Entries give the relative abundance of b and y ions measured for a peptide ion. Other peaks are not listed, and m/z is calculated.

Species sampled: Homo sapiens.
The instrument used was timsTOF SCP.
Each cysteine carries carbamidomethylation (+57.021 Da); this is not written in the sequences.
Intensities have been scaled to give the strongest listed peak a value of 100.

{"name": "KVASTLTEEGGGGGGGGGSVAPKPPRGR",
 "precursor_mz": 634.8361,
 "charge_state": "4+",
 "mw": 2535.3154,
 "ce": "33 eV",
 "peak_list": [[299.208, 64, "b3"], [565.788, 69, "b12++"], [589.841, 100, "y12++"], [600.372, 36, "b6"], [701.419, 88, "b7"], [732.395, 86, "y17++"], [789.416, 60, "y19++"], [830.462, 29, "b8"], [853.938, 80, "y20++"], [959.504, 9, "b9"], [1130.569, 93, "b12"]]}

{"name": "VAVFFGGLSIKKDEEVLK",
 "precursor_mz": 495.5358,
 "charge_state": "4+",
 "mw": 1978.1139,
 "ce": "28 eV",
 "peak_list": [[260.197, 73, "y2"], [359.265, 74, "y3"], [417.250, 48, "b4"], [708.409, 100, "y13++"], [781.943, 81, "y14++"], [855.477, 55, "y15++"], [860.469, 47, "b16++"], [860.472, 53, "y7"], [878.477, 90, "b9"], [988.567, 41, "y8"]]}

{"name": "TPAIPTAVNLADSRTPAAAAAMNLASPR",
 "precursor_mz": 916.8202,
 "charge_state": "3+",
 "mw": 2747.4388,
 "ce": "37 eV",
 "peak_list": [[270.145, 46, "b3"], [359.204, 34, "y3"], [383.229, 100, "b4"], [581.329, 30, "b6"], [620.827, 61, "y13++"], [652.366, 54, "b7"], [671.351, 61, "y14++"], [749.401, 60, "y15++"], [792.917, 85, "y16++"], [859.445, 38, "y8"], [865.478, 39, "b9"], [874.471, 39, "b18++"], [942.491, 42, "y19++"], [945.508, 25, "b20++"], [1084.566, 58, "y22++"], [1164.626, 42, "b12"], [1183.616, 47, "y24++"]]}

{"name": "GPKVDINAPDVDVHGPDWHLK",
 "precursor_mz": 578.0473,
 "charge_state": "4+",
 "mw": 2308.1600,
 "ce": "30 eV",
 "peak_list": [[398.222, 90, "b8++"], [497.272, 100, "b5"], [709.347, 56, "y12++"], [724.399, 56, "b7"], [795.415, 56, "y6"], [795.436, 57, "b8"], [852.436, 38, "y7"]]}

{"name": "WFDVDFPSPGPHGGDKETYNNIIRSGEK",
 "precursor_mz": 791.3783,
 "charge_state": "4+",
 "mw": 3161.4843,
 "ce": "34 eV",
 "peak_list": [[334.155, 71, "b2"], [449.182, 100, "b3"], [548.250, 55, "b4"], [576.310, 23, "y5"], [663.277, 34, "b5"], [689.394, 26, "y6"], [712.362, 74, "y12++"], [776.410, 46, "y13++"], [810.346, 62, "b6"], [890.945, 61, "y16++"], [916.521, 38, "y8"], [1030.564, 46, "y9"], [1177.080, 45, "y22++"]]}

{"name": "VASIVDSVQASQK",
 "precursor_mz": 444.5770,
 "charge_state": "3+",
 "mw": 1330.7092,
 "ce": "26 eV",
 "peak_list": [[481.251, 100, "y9++"], [537.793, 80, "y10++"], [561.299, 45, "y5"], [581.309, 60, "y11++"], [616.828, 47, "y12++"], [660.367, 32, "y6"], [672.356, 73, "b7"], [862.427, 44, "y8"]]}

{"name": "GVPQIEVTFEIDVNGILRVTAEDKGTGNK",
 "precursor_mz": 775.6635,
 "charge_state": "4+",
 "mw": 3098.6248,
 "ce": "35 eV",
 "peak_list": [[318.177, 46, "y3"], [476.246, 39, "y5"], [495.293, 45, "b5"], [510.751, 71, "y10++"], [604.341, 70, "y6"], [719.368, 54, "y7"], [723.404, 47, "b7"], [836.952, 92, "y16++"], [886.487, 73, "y17++"], [944.000, 75, "y18++"], [1065.063, 100, "y20++"]]}

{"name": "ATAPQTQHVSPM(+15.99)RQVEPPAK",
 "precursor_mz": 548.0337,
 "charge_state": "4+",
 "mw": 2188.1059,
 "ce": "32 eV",
 "peak_list": [[218.150, 68, "y2"], [315.203, 56, "y3"], [412.255, 91, "y4"], [511.257, 50, "b10++"], [584.811, 69, "y10++"], [628.327, 98, "y11++"], [698.347, 84, "b7"], [711.351, 54, "b13++"], [746.390, 65, "y13++"], [860.944, 49, "y15++"], [924.973, 100, "y16++"]]}

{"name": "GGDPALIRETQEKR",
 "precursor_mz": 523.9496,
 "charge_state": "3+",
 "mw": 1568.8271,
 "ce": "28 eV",
 "peak_list": [[303.214, 20, "y2"], [327.130, 20, "b4"], [331.185, 16, "y5++"], [398.167, 18, "b5"], [432.257, 14, "y3"], [473.757, 4, "y7++"], [511.251, 14, "b6"], [530.299, 41, "y8++"], [560.315, 30, "y4"], [586.841, 25, "y9++"], [622.359, 38, "y10++"], [661.363, 13, "y5"], [670.886, 100, "y11++"], [728.399, 11, "y12++"]]}

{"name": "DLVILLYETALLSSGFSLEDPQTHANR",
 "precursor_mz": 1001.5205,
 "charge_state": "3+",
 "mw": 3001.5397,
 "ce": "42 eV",
 "peak_list": [[229.118, 34, "b2"], [328.187, 89, "b3"], [360.199, 34, "y3"], [441.271, 61, "b4"], [469.726, 13, "y8++"], [497.258, 55, "y4"], [554.355, 100, "b5"], [598.306, 37, "y5"], [667.439, 54, "b6"], [736.350, 40, "y13++"], [779.866, 59, "y14++"], [823.382, 44, "y15++"], [823.417, 45, "y7"], [830.502, 30, "b7"], [879.924, 59, "y16++"], [936.466, 30, "y17++"], [938.444, 31, "y8"], [959.545, 48, "b8"], [971.984, 11, "y18++"], [1022.508, 60, "y19++"], [1087.030, 57, "y20++"], [1168.561, 46, "y21++"], [1225.103, 21, "y22++"]]}

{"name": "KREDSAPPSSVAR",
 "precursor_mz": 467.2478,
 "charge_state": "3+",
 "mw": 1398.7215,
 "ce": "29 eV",
 "peak_list": [[285.203, 49, "b2"], [308.674, 50, "y6++"], [344.175, 42, "b6++"], [392.701, 82, "b7++"], [432.257, 100, "y4"], [436.235, 32, "y9++"], [519.289, 53, "y5"], [529.273, 25, "b4"], [558.270, 18, "y11++"], [616.305, 22, "b5"], [616.341, 46, "y6"], [687.342, 34, "b6"], [713.394, 60, "y7"], [784.431, 22, "y8"]]}

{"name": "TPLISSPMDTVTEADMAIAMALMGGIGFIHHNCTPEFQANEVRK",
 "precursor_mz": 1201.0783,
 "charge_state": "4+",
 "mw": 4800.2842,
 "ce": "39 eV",
 "peak_list": [[827.433, 100, "b8"], [1177.577, 54, "y20++"]]}

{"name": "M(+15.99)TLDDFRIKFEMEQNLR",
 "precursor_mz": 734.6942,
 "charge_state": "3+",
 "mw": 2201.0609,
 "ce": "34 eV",
 "peak_list": [[249.090, 34, "b2"], [362.174, 50, "b3"], [402.246, 51, "y3"], [530.305, 44, "y4"], [592.228, 66, "b5"], [597.800, 75, "y9++"], [642.326, 89, "b10++"], [659.347, 67, "y5"], [706.848, 100, "b11++"], [732.393, 59, "y11++"], [790.388, 50, "y6"], [805.927, 73, "y12++"], [863.441, 75, "y13++"], [919.430, 65, "y7"], [920.954, 58, "y14++"], [977.496, 63, "y15++"], [1008.482, 30, "b8"], [1028.020, 95, "y16++"], [1066.499, 34, "y8"]]}

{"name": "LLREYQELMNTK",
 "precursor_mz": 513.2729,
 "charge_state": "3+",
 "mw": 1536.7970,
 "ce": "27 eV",
 "peak_list": [[303.668, 93, "y5++"], [362.203, 91, "y3"], [466.745, 84, "b7++"], [493.244, 50, "y4"], [512.319, 74, "b4"], [523.287, 73, "b8++"], [606.328, 75, "y5"], [645.829, 66, "b10++"], [656.322, 100, "y10++"], [675.382, 56, "b5"], [712.864, 70, "y11++"], [735.371, 24, "y6"], [803.441, 40, "b6"], [863.429, 57, "y7"], [932.484, 35, "b7"]]}